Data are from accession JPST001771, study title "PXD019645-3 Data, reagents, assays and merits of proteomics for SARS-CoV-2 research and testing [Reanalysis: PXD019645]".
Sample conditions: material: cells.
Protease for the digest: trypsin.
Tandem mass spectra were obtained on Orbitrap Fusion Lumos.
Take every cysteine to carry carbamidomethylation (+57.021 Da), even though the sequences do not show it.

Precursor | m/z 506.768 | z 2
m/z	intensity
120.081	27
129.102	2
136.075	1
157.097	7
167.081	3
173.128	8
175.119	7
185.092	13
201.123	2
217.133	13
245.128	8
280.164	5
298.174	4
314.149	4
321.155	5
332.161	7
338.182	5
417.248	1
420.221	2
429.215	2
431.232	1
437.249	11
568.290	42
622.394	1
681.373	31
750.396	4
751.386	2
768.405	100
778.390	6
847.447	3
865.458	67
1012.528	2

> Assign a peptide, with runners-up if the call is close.
FPSIMVYR
P(correct): 99%

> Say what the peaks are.
120.081 imm(F), 136.075 imm(Y), 157.097 int PS-CO, 167.081 int PS-H2O, 173.128 int SI-CO, 175.119 y1, 185.092 int PS, 201.123 int SI, 217.133 a2, 245.128 b2, 280.164 int PSI-H2O, 298.174 int PSI, 314.149 b3-H2O, 321.155 y2-NH3, 332.161 b3, 338.182 y2, 420.221 y3-NH3, 429.215 int PSIM, 431.232 int SIMV, 437.249 y3, 568.290 y4, 681.373 y5, 750.396 y6-H2O, 751.386 y6-NH3, 768.405 y6, 847.447 y7-H2O, 865.458 y7, 1012.528 parent

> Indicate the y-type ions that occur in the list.
y1, y2, y3, y4, y5, y6 and y7.